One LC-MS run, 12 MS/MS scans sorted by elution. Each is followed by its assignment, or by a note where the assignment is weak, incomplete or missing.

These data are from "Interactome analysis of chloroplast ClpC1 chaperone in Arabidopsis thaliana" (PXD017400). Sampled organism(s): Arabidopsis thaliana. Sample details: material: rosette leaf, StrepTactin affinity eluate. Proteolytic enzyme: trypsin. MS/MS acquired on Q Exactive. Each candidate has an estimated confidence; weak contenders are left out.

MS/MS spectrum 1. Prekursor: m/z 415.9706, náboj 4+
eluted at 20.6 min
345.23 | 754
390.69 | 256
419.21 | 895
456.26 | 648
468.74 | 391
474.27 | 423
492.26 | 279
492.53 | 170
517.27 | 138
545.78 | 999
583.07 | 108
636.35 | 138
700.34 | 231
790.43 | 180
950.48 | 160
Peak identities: 345.23 y3 +VAR | 474.27 y4 +E | 700.34 b6 | 419.21 b7^2 +H | 468.74 b8^2 +V | 517.27 b9^2 +P | 545.78 b10^2 +G | 456.26 y4-H2O
Possible identities:
- YH(cam)ASAIHVPGPEVAR | outside chance, 35%
- (cam)-YHASAIHVPGPEVAR | outside chance, 25%
- YHASAIH(cam)VPGPEVAR | outside chance, 5%
Localization is not certain.

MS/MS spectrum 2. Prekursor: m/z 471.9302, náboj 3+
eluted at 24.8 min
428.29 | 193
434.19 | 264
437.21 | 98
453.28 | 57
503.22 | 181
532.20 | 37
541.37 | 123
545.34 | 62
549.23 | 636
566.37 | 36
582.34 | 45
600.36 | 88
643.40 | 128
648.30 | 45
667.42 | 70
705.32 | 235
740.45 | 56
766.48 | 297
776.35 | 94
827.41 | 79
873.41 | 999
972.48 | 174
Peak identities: 434.19 y4 | 549.23 y5 +D | 648.30 y6 +V | 705.32 y7 +G | 776.35 y8 +A | 873.41 y9 +P | 437.21 y9^2 | 972.48 y10 +V | 541.37 b5 | 766.48 b8 +PAG | 532.20 y5-NH3 | 428.29 int. SLKV
Possible identities:
- ISLKVPAGVDS(fo)GSR | uncertain, 45%
- ISLKVPAGVDSGS(fo)R | uncertain, 45%
Localization is not certain.

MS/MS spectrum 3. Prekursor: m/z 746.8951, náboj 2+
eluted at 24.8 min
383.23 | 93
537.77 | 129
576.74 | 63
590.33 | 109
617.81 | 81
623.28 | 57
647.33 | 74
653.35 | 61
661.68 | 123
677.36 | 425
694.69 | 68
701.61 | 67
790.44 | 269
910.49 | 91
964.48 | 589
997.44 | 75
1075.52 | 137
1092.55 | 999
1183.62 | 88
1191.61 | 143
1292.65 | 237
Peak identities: 590.33 y6 | 677.36 y7 +S | 790.44 y8 +L | 964.48 y9 +C(pam) | 1092.55 y10 +Q | 1191.61 y11 +V | 1292.65 y12 +T | 1075.52 y10-NH3 | 537.77 y10-H2O^2 | 383.23 b4-H2O
Possible identities:
- VTTVQC(pam)LSGTGSLR | probable, 90%
Cleavages seen: 7 of 13; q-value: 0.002

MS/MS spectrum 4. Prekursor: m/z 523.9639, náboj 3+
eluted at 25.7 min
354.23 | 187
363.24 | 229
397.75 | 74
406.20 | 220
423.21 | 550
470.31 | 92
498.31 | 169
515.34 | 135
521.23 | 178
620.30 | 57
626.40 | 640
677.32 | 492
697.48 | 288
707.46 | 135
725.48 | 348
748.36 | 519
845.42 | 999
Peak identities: 406.20 y4 | 521.23 y5 +D | 620.30 y6 +V | 677.32 y7 +G | 748.36 y8 +A | 845.42 y9 +P | 423.21 y9^2 | 498.31 b4 | 626.40 b5 +K | 725.48 b6 +V | 363.24 b6^2 | 707.46 b6-H2O | 354.23 b6-H2O^2 | 470.31 a4 | 697.48 a6
Possible identities:
- (fo)-RISLKVPAGVDSGSR | favoured, 70%
- RIS(fo)LKVPAGVDSGSR | outside chance, 15%
Localization is not certain.

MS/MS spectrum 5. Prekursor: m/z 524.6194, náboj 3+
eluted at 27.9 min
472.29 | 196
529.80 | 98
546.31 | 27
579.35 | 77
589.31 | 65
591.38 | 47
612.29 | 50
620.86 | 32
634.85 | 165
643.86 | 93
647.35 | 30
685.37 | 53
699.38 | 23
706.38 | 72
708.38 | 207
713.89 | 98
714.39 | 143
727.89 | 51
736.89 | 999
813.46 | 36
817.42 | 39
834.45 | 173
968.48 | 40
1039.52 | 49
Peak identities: 472.29 y8^2 | 529.80 y9^2 +D | 579.35 y10^2 +V | 643.86 y11^2 +T(fo) | 708.38 y12^2 +E | 736.89 y13^2 +G | 699.38 b13^2 | 714.39 y6-NH3 | 813.46 y7-NH3 | 634.85 y11-H2O^2 | 727.89 y13-H2O^2
Possible identities:
- VGET(fo)VDLVGLRETR | probable, 90%
Cleavages seen: 7 of 13; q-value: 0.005

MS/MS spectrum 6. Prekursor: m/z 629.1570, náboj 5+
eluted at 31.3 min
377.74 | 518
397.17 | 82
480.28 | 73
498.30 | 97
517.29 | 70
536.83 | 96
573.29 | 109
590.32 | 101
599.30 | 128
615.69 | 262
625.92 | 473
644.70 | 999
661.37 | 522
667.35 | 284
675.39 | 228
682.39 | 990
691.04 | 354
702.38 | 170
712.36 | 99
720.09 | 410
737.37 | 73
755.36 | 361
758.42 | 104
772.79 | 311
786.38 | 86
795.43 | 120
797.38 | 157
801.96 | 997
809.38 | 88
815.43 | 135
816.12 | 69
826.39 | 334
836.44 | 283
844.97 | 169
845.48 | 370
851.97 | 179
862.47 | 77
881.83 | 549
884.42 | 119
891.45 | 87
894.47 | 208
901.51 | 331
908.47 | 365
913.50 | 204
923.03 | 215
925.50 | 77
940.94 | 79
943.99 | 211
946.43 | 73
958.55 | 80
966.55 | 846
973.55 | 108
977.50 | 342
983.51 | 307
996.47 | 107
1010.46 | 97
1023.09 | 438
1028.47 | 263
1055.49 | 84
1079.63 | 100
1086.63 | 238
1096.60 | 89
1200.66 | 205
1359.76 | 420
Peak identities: 675.39 y7 | 845.48 y9 +GI | 973.55 y10 +Q | 1086.63 y11 +I | 801.96 y16^2 | 923.03 y19^2 +GGK | 615.69 y19^3 | 966.55 y20^2 +S | 644.70 y20^3 | 1023.09 y21^2 +L | 682.39 y21^3 | 1079.63 y22^2 +I | 720.09 y22^3 | 772.79 y24^3 +SA | 881.83 y27^3 +PTE | 498.30 b5 | 983.51 b10 | 1096.60 b11 +I | 480.28 b5-H2O | 894.47 b9-H2O | 517.29 int. PGPHK | 599.30 int. PTESAI
Possible identities:
- VIGVEPTESAILSGGKPGPHKIQGIGAGFVPK via the M+1 peak | probable, 90%
Cleavages seen: 11 of 31; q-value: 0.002; From protein: Cysteine synthase, chloroplastic/chromoplastic (OASB, P47999); Position in protein: 272-303

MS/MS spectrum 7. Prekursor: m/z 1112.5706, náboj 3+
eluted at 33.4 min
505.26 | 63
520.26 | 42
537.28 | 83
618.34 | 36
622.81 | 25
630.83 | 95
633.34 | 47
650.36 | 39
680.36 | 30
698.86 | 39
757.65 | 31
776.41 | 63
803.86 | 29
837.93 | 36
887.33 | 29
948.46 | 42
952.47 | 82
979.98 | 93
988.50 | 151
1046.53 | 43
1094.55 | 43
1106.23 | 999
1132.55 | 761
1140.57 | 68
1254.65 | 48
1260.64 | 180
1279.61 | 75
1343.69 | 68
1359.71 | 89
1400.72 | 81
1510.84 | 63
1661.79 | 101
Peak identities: 505.26 y5 | 618.34 y6 +L | 776.41 y8 +SA | 948.46 y10 +GD | 1132.55 y12 +PS | 1260.64 y13 +K | 630.83 y13^2 | 1359.71 y14 +V | 680.36 y14^2 | 537.28 b5 | 650.36 b6 +L | 622.81 b11^2 | 837.93 b15^2 | 988.50 b18^2 +DAD | 952.47 y19-NH3^2 | 520.26 b5-NH3 | 633.34 b6-NH3 | 698.86 b13-H2O^2 | 979.98 b18-NH3^2 | 1106.23 parent-H2O^3
Possible identities:
- QASHLLKYDSTLGIFDADVKPSGDSALSVDGK via the M+1 peak | probable, 90%
Cleavages seen: 11 of 31; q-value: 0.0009

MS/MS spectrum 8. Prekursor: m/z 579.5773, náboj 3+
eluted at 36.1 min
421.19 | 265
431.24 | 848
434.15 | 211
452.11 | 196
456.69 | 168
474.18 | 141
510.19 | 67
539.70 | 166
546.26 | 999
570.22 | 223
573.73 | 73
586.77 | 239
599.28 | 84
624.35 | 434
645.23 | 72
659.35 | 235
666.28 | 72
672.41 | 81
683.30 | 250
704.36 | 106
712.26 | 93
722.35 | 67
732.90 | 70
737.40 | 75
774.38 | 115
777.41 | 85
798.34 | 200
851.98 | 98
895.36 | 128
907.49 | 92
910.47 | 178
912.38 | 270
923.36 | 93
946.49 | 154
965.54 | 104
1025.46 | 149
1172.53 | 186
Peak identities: 431.24 y5 | 546.26 y6 +D | 659.35 y7 +L | 798.34 y8 +D(al) | 912.38 y9 +N | 456.69 y9^2 | 1025.46 y10 +I | 1172.53 y11 +F | 586.77 y11^2 | 452.11 b3 +MC(cam)C(cam) | 712.26 b5 +LF | 895.36 y9-NH3 | 421.19 int. C(cam)LF | 434.15 int. C(cam)C(cam)L
Possible identities:
- MC(cam)C(cam)LFINDLDAGAGR + an aluminium ion in place of three protons (+23.958 Da) (site open) | probable, 90%

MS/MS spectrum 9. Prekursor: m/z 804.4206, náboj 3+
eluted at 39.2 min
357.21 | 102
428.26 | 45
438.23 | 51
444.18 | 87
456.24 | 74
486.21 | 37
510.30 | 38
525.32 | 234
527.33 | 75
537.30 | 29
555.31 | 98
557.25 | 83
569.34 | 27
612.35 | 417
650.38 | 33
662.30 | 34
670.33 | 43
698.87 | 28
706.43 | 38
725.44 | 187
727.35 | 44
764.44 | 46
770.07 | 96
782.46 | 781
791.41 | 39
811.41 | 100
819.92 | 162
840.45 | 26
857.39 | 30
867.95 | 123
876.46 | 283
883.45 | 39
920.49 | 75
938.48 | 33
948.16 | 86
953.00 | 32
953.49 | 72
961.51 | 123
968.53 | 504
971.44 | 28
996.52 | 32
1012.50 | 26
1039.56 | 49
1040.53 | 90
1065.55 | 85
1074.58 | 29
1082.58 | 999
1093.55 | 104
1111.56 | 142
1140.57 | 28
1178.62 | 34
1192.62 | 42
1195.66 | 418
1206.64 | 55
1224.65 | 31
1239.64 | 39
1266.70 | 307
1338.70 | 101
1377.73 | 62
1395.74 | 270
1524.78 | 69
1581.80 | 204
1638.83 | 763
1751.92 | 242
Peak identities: none
Possible identities: no reliable match

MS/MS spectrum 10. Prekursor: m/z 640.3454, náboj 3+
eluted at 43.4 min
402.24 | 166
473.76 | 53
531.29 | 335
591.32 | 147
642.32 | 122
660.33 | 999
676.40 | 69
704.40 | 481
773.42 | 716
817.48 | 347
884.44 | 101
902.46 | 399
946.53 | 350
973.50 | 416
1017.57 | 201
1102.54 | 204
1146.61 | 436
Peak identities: 531.29 y4 | 660.33 y5 +E | 773.42 y6 +I | 902.46 y7 +E | 973.50 y8 +A | 1102.54 y9 +E | 591.32 b4 | 704.40 b5 +L | 817.48 b6 +L | 946.53 b7 +E | 473.76 b7^2 | 1017.57 b8 +A | 1146.61 b9 +E | 642.32 y5-H2O | 884.44 y7-H2O | 676.40 a5
Possible identities:
- K(cam)YIELLEAEIEELNR | uncertain, 45%
- KYIE(cam)LLEAEIEELNR | outside chance, 15%
- (cam)-KYIELLEAEIEELNR | outside chance, 5%
Localization is not certain.

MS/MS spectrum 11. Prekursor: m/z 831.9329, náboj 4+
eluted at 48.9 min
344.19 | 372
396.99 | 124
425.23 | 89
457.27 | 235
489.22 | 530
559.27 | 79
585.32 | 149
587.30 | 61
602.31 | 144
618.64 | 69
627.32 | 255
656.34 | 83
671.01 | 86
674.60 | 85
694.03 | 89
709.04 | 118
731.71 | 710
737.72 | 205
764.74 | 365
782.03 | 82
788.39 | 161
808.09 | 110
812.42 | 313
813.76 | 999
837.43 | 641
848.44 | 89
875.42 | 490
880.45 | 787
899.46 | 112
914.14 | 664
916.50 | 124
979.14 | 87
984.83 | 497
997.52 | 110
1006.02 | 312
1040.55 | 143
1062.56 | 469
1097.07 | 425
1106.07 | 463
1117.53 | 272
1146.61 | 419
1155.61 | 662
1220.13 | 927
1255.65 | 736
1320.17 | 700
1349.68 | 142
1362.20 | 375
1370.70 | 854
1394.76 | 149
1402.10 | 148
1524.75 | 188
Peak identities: 585.32 y6 | 812.42 b7 | 899.46 b8 +S | 1117.53 b9 +W(diox) | 559.27 b9^2 | 1006.02 b17^2 | 671.01 b17^3 | 1062.56 b18^2 +L | 1106.07 b19^2 +S | 737.72 b19^3 | 1155.61 b20^2 +V | 1220.13 b21^2 +E | 813.76 b21^3 | 1255.65 b22^2 +A | 837.43 b22^3 | 1320.17 b23^2 +E | 880.45 b23^3 | 1370.70 b24^2 +T | 914.14 b24^3 | 984.83 b26^3 +PD | 997.52 b17-NH3^2 | 1097.07 b19-H2O^2 | 1146.61 b20-H2O^2 | 1362.20 b24-NH3^2 | 1524.75 b27-NH3^2
Possible identities:
- ALRDQLDSW(diox)VDKVHTTLLSVEAETPDLVAA | uncertain, 40%

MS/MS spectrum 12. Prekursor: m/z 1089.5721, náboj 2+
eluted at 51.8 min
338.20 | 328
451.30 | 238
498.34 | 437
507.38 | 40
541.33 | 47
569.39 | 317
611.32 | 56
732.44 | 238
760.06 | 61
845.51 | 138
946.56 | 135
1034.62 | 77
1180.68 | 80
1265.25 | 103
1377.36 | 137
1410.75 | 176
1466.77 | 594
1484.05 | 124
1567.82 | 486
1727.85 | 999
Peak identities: 498.34 y4 | 569.39 y5 +A | 732.44 y6 +Y | 845.51 y7 +L | 946.56 y8 +T | 1180.68 y10 +FS | 1466.77 y13 +GND | 1567.82 y14 +T | 1727.85 y15 +C(cam) | 338.20 b3 +(fo)-VPI | 451.30 b4 +I | 611.32 b5 +C(cam)
Possible identities:
- (fo)-VPIIC(cam)TGNDFSTLYAPLIR | probable, 85%
Cleavages seen: 10 of 18; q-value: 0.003